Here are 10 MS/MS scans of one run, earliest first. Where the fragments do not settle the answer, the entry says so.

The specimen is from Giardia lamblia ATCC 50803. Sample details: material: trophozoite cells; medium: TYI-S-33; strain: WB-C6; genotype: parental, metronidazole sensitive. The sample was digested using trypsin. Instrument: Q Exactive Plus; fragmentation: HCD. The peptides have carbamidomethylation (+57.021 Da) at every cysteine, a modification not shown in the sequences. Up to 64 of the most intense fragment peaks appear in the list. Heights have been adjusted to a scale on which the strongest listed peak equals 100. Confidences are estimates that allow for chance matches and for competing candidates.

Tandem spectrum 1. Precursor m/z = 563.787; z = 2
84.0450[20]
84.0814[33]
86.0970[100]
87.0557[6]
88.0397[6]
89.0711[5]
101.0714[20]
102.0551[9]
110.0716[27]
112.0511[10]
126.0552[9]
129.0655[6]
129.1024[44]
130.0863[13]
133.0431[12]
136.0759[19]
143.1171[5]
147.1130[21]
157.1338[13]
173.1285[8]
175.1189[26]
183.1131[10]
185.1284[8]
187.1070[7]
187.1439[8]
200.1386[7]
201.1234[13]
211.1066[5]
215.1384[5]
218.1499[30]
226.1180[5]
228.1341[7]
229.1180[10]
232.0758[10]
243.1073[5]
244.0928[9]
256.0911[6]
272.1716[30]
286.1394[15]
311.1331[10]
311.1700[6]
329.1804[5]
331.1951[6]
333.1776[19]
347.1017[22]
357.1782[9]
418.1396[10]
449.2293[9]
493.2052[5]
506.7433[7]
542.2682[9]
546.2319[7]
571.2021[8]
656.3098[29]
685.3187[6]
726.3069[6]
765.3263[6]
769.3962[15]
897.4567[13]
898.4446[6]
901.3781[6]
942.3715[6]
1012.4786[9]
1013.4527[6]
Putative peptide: no peptide assigned

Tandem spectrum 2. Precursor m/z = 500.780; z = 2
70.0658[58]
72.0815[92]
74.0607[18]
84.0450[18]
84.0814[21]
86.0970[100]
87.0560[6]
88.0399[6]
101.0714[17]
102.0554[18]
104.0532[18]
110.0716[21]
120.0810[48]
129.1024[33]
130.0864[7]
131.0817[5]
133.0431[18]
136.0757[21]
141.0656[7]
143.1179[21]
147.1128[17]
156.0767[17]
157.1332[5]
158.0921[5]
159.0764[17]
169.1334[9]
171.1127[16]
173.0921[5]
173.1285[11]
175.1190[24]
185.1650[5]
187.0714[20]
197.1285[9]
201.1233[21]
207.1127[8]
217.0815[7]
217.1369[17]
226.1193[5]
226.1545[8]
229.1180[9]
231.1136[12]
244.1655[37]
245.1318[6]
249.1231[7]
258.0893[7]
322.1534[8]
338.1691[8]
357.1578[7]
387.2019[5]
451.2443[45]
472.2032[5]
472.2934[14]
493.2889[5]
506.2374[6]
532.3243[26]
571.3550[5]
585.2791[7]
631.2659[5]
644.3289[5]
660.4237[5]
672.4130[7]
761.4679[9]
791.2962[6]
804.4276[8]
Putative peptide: VPCVSTIPK
Assignment confidence: 0.65
Fragment annotation: 70.0658 imm P | 72.0815 imm V | 74.0607 imm T | 84.0814 imm K-NH3 | 86.0970 imm L/I | 129.1024 y1-H2O | 130.0864 y1-NH3 | 133.0431 imm C(cam) | 147.1128 y1 | 169.1334 a2 | 197.1285 b2 | 226.1545 y2-H2O | 244.1655 y2 | 357.1578 b3 | 451.2443 y8²⁺ | 804.4276 y7

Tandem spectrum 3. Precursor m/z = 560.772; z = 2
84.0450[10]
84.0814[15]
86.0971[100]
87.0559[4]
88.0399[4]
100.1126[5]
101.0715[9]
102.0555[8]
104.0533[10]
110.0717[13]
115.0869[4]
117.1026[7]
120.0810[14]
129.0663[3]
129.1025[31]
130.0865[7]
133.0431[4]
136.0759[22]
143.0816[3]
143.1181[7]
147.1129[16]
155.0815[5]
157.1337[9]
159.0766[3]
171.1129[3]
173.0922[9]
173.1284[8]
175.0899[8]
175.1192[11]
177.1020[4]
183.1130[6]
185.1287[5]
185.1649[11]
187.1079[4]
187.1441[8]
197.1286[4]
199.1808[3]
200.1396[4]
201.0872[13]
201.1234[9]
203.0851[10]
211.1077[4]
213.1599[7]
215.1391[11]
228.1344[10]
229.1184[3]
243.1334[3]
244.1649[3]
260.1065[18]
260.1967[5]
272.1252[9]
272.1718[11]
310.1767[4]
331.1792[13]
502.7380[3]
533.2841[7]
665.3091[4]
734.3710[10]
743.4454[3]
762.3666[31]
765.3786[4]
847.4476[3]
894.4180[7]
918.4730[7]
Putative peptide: no peptide assigned

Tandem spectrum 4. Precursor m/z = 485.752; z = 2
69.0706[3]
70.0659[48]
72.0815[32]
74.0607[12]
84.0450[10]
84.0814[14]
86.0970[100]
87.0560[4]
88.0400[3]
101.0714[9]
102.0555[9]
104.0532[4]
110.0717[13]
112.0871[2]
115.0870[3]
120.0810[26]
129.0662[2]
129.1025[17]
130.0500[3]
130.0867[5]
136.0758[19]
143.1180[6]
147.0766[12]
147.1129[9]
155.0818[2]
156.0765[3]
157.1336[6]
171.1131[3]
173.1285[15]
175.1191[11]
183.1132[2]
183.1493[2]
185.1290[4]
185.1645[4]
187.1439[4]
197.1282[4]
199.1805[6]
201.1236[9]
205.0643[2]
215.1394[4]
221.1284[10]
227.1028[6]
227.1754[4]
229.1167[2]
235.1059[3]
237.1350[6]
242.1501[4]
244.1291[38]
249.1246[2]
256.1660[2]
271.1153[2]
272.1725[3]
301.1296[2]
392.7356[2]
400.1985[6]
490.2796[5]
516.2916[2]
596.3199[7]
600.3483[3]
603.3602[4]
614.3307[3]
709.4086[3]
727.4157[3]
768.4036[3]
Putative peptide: unidentified

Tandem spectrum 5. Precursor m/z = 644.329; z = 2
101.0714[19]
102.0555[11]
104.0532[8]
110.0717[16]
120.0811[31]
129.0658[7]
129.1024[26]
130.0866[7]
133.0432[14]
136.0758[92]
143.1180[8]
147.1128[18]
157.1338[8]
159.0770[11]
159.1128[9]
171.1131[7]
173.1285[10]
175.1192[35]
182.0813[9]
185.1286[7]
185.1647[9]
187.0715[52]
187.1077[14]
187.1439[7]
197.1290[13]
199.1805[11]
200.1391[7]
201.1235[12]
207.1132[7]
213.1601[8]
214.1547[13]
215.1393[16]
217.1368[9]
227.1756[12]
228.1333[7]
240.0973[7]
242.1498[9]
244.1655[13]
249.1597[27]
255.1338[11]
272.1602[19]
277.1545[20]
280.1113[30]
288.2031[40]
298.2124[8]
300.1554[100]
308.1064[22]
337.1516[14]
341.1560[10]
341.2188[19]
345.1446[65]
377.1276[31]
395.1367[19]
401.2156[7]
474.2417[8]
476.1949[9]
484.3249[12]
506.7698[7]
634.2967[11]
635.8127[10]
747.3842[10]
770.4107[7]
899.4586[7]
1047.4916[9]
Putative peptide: unidentified

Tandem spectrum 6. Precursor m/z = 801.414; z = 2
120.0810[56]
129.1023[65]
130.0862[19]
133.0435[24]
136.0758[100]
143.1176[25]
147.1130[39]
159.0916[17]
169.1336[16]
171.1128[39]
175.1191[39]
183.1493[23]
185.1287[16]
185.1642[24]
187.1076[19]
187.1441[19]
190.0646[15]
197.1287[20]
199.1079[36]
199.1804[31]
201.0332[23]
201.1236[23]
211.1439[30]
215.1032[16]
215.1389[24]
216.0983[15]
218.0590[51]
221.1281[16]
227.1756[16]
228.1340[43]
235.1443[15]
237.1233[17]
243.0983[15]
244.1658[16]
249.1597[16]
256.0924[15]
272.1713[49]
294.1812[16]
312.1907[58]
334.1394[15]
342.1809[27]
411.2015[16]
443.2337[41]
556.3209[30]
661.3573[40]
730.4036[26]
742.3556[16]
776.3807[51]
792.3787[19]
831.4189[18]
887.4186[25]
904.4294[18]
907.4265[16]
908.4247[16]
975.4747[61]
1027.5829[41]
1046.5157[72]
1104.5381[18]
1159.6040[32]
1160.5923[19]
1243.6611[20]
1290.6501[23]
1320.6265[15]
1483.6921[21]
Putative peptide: AVGMTDPSLLQGDVAK
Assignment confidence: 0.85
Fragment annotation: 129.1023 y1-H2O | 130.0862 y1-NH3 | 143.1176 a2 | 147.1130 y1 | 171.1128 b2 | 201.1236 y2-NH3 | 228.1340 b3 | 730.4036 y7 | 1027.5829 y10 | 1243.6611 y12

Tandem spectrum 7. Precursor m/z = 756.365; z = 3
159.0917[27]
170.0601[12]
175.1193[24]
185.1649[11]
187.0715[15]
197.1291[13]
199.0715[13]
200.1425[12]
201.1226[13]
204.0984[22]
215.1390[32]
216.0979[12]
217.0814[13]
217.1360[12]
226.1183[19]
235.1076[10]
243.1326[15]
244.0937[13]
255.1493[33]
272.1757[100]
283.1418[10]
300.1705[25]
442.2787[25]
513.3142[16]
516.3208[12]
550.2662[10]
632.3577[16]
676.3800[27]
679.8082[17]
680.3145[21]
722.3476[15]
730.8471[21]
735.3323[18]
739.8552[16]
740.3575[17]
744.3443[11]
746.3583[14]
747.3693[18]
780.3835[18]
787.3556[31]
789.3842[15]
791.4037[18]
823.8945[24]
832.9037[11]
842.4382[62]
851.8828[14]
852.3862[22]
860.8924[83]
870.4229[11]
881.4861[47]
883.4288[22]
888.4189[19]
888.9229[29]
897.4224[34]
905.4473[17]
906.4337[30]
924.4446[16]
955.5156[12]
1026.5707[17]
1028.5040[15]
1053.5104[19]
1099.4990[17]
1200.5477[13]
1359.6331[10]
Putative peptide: not identified

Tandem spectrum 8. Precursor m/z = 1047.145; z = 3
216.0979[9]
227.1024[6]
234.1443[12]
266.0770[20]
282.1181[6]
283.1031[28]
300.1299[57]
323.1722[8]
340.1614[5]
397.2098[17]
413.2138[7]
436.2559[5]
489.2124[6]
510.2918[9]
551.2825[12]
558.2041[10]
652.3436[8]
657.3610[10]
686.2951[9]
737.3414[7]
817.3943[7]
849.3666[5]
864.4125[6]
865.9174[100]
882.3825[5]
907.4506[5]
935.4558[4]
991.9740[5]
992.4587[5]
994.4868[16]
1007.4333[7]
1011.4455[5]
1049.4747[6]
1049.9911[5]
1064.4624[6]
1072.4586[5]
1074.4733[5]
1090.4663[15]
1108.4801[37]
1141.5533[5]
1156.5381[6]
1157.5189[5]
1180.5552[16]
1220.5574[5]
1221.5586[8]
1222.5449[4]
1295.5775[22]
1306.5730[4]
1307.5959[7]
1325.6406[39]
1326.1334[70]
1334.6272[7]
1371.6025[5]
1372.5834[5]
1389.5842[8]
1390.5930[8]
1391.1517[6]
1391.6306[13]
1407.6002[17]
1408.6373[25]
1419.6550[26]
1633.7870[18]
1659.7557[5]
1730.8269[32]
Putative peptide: no peptide assigned

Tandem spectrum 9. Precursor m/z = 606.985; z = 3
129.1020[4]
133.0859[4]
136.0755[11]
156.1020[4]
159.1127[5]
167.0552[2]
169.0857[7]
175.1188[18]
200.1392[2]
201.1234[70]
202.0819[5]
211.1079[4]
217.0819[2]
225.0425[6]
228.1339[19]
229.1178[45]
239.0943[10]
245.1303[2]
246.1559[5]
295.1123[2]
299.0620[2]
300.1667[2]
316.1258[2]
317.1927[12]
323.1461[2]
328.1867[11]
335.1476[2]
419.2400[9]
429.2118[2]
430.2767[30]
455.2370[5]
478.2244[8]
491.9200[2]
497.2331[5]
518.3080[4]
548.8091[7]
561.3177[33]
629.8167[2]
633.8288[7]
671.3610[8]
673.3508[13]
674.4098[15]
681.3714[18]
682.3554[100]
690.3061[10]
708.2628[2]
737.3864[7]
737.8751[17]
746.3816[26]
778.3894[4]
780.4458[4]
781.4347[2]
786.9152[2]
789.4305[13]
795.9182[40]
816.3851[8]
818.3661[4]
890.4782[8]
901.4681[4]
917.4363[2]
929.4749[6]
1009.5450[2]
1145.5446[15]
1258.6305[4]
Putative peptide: DKRSHEGYTALMLAAR
Assignment confidence: 0.80
Fragment annotation: 136.0755 imm Y | 175.1188 y1 | 246.1559 y2 | 300.1667 y3-NH3 | 317.1927 y3 | 430.2767 y4 | 478.2244 b8-H2O²⁺ | 561.3177 y5 | 629.8167 b11²⁺ | 674.4098 y6 | 778.3894 b14-H2O²⁺ | 1009.5450 y9 | 1145.5446 b10 | 1258.6305 b11
Likely also present: SNNLPNGLDLVYVPFR, charge 3, m/z 606.66; its peaks: 202.0819 b2 | 316.1258 b3 | 419.2400 y3 | 429.2118 b4 | 518.3080 y4 | 681.3714 y5

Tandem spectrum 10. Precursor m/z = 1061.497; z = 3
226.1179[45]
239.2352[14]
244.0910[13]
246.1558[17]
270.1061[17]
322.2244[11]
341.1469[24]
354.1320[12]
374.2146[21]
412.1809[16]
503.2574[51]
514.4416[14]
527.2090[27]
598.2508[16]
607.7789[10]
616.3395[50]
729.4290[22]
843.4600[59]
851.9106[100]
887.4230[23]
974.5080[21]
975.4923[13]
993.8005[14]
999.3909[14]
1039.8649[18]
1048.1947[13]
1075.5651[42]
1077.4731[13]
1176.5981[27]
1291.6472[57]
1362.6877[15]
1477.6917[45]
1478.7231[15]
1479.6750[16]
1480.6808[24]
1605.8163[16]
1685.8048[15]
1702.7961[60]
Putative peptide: unknown